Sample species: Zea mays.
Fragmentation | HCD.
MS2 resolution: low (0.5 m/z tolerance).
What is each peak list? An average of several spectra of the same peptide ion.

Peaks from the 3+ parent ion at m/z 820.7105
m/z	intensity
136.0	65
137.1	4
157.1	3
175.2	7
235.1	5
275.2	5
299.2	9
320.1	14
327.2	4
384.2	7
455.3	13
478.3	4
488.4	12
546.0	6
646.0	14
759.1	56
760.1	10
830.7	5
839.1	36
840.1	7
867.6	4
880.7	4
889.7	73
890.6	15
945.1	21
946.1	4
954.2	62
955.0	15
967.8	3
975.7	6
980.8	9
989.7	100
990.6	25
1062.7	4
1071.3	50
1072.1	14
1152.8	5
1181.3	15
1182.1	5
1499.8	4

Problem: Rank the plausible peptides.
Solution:
1) VGYYAETC[Carbamidomethyl]PEAEDIVRETMAR: 0.99

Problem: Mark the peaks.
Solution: 989.7 is y17++; 889.7 is y15++; 136.0 is Imm-Y; 954.2 is y16++; 759.1 is y13++; 1071.3 is y18++; 839.1 is y14++; 945.1 is y16-H2O++; 1181.3 is y20++; 646.0 is y11++; 320.1 is b3; 455.3 is a4; 488.4 is y8++; 980.8 is y17-H2O++; 175.2 is y1; 975.7 is y8; 546.0 is y9++; 1152.8 is y19++; 478.3 is y4; 1499.8 is y13-NH3; 880.7 is y15-H2O++; 157.1 is b2

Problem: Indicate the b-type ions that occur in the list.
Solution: b2 and b3.

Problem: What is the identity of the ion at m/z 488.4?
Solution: The ion at m/z 488.4 is y8++, corresponding to the last 8 residues (IVRETMAR), charge 2+.